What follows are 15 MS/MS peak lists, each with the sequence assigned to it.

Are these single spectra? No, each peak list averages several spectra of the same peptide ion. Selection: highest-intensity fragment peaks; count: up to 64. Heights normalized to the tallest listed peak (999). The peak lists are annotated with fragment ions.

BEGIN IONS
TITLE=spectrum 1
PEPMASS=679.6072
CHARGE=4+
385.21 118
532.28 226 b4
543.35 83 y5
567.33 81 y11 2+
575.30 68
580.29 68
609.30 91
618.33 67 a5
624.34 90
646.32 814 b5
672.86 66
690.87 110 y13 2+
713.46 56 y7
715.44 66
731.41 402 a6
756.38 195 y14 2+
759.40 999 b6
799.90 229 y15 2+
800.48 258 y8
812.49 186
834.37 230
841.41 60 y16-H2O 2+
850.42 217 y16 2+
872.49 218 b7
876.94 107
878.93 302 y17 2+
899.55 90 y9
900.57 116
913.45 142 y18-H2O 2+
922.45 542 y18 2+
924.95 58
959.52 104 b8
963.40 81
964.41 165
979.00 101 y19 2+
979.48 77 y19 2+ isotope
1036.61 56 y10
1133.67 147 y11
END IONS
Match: RVEFNIISGTSMSC(+57.02)PHVSGLAALLR, high, 99%
Modifications: carbamidomethylation on C14
Bonds covered: 15 of 24

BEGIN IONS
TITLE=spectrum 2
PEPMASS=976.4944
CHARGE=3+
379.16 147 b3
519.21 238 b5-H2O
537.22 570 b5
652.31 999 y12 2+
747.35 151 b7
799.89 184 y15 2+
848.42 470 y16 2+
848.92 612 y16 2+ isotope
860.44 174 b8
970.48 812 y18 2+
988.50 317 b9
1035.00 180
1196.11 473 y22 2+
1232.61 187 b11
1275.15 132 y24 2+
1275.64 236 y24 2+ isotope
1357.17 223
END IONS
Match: SQYGTPLLQPFPPPTPPPSLNPSHSDR, fairly high, 90%
Modifications: none
Bonds covered: 8 of 26

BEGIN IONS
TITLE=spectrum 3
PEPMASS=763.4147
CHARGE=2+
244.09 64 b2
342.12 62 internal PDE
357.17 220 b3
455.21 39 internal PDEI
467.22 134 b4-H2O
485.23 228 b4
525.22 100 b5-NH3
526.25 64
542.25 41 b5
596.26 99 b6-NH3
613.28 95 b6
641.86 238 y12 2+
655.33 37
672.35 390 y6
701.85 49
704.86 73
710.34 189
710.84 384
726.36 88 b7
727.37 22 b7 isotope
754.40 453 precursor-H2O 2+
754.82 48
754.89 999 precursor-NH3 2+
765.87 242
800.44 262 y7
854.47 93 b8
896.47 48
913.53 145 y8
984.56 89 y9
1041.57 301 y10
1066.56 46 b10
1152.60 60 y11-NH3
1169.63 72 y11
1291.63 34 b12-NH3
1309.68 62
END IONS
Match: QDIQGALKPDEIAK, high, 99%
Modifications: none
Bonds covered: 8 of 13

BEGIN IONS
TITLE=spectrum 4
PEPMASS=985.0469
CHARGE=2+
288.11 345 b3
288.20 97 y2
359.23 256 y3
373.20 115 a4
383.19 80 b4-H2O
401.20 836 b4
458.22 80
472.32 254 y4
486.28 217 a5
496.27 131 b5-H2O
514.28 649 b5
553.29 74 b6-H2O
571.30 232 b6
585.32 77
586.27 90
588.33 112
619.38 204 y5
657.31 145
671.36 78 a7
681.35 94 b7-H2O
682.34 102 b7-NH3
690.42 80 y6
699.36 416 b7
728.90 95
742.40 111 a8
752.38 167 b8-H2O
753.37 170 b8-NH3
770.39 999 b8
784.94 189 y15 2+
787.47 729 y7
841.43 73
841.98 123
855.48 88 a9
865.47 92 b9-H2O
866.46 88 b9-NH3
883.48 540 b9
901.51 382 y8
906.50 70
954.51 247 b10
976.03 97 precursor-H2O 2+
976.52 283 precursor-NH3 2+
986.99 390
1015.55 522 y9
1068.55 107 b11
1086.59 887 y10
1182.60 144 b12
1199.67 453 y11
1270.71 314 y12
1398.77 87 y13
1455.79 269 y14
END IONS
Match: SAELIGQAIANNPAFLALR, high, 99%
Modifications: none
Bonds covered: 15 of 18

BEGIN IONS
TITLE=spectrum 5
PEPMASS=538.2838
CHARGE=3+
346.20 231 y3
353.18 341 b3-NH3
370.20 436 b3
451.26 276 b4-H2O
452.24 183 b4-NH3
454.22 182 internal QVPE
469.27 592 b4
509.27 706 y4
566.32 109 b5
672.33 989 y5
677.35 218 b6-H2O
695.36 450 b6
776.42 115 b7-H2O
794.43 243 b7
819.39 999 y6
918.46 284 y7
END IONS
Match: QIQVPEVFYYAQK, high, 99%
Modifications: none
Bonds covered: 8 of 12

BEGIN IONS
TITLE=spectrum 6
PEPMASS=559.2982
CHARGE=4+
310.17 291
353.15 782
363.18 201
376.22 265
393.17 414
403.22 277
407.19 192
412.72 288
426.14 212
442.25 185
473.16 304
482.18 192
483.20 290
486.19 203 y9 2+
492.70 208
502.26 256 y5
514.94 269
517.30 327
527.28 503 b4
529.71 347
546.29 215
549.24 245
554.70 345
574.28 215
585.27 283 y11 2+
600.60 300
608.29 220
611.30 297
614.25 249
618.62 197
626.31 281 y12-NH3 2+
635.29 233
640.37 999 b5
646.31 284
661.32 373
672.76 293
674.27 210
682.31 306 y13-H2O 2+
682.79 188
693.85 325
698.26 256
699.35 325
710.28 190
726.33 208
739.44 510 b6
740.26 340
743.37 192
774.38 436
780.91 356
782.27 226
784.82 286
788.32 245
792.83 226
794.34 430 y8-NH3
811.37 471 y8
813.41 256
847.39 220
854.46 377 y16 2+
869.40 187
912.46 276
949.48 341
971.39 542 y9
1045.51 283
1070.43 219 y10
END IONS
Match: RLQELVNLVVVC(+57.02)GDHGNPSK, fairly high, 90%
Modifications: carbamidomethylation on C12
Bonds covered: 8 of 19

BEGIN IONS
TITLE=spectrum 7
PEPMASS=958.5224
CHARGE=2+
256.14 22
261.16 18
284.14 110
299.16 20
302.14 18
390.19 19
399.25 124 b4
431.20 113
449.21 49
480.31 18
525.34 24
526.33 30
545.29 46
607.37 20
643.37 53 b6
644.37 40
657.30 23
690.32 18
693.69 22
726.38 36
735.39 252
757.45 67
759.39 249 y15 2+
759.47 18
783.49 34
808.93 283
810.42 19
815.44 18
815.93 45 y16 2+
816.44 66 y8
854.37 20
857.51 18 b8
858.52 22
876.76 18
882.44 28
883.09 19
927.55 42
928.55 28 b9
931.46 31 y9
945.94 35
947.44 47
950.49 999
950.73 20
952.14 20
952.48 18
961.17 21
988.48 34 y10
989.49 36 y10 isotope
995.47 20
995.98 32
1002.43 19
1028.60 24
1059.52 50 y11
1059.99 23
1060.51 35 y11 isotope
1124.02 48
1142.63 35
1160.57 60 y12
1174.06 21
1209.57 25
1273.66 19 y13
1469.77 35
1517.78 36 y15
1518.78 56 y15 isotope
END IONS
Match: TALIPFITAGDPDLATTAK, fairly high, 90%
Modifications: none
Bonds covered: 8 of 18

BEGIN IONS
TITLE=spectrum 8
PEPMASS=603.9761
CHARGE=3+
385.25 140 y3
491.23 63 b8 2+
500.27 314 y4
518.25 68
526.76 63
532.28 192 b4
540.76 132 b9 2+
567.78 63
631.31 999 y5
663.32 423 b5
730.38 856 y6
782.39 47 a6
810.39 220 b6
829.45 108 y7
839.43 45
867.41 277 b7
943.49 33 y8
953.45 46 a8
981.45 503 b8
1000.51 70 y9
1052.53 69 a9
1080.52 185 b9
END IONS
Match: RFLDMFGNVVMDIPR, high, 99%
Modifications: none
Bonds covered: 9 of 14

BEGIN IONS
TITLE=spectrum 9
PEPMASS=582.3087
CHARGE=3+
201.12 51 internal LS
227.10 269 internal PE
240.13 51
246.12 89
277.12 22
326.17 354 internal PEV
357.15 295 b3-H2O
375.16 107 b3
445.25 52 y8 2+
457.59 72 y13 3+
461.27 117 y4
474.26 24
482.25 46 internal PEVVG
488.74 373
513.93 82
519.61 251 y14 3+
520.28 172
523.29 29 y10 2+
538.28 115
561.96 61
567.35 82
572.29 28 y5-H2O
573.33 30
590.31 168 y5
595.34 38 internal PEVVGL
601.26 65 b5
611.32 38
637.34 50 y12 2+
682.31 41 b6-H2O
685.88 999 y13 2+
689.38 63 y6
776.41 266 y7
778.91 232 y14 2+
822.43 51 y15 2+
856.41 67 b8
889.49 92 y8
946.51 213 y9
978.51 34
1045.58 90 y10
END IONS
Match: TSWPEVVGLSVEDAKK, high, 99%
Modifications: none
Bonds covered: 12 of 15

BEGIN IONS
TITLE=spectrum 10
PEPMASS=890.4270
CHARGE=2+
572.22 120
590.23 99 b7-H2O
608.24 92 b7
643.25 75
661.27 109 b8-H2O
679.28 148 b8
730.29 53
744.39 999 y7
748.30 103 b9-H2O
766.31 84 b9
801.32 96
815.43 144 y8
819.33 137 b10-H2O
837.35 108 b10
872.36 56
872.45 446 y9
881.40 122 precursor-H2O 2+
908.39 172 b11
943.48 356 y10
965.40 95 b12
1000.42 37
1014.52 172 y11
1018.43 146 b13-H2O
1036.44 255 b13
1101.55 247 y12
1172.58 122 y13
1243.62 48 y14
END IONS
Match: SSSTSSAASAAGAPGTSNIR, fairly high, 90%
Modifications: none
Bonds covered: 8 of 19

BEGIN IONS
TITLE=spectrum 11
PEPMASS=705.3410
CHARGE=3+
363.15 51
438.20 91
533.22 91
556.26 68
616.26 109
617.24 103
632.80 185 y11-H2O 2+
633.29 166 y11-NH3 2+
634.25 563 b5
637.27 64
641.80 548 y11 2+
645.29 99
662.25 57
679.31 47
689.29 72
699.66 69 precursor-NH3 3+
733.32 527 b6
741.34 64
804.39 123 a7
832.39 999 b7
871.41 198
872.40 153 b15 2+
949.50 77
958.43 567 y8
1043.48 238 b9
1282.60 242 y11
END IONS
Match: RTDC(+57.02)TVVPNLSFDTHHSK, fairly high, 90%
Modifications: carbamidomethylation on C4
Bonds covered: 6 of 17

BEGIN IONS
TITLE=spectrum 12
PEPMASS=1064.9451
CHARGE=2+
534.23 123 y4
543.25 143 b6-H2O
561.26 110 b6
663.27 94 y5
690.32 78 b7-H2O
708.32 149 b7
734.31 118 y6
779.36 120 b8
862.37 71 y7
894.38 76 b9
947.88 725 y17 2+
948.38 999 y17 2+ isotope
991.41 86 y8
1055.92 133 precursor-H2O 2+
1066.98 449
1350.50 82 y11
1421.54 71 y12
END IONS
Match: SFPASAFADEDEQAEEEEK, high, 99%
Modifications: none
Bonds covered: 10 of 18

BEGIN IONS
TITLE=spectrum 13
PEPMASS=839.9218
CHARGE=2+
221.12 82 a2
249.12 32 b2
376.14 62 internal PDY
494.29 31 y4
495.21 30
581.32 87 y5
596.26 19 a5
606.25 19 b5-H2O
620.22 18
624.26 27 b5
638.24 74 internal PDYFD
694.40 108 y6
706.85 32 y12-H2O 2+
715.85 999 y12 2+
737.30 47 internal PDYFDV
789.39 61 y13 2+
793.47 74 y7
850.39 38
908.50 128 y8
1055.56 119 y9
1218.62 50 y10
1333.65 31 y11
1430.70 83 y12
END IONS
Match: TFPDYFDVLSTFVK, high, 99%
Modifications: none
Bonds covered: 10 of 13

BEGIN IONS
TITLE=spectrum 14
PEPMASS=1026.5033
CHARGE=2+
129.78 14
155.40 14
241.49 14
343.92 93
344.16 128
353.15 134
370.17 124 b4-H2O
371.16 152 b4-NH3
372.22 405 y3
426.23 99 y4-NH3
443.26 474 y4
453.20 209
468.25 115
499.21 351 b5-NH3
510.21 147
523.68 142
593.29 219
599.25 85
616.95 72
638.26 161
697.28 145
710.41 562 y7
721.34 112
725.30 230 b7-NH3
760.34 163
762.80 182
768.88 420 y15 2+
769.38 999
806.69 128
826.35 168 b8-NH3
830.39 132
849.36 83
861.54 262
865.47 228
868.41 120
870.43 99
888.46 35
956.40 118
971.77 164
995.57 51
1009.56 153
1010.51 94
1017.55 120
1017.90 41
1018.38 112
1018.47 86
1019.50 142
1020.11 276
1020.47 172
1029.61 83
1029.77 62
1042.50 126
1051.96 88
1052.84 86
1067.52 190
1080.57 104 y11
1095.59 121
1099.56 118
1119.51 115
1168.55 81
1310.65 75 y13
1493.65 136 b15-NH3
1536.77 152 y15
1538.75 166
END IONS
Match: QTASQPETEAGNQPAVAPQK, fairly high, 90%
Modifications: none
Bonds covered: 6 of 19

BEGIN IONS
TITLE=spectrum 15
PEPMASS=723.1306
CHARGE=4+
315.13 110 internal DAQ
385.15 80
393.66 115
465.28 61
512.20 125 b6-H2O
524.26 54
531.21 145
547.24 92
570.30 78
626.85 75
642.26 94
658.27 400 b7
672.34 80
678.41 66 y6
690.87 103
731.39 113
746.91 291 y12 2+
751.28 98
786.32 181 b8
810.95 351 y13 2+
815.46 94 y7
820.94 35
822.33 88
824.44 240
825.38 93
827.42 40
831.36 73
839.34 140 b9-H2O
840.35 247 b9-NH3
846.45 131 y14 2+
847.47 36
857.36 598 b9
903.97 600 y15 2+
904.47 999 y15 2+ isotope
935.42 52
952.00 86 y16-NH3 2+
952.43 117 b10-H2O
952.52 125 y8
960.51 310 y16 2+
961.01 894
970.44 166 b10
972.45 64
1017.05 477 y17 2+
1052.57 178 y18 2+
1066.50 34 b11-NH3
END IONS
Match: QGAGTDQQALLDAQLQLWHHTIAFVK, fairly high, 90%
Modifications: none
Bonds covered: 11 of 25

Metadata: Sample: Zea mays. Peptides were fragmented with CID.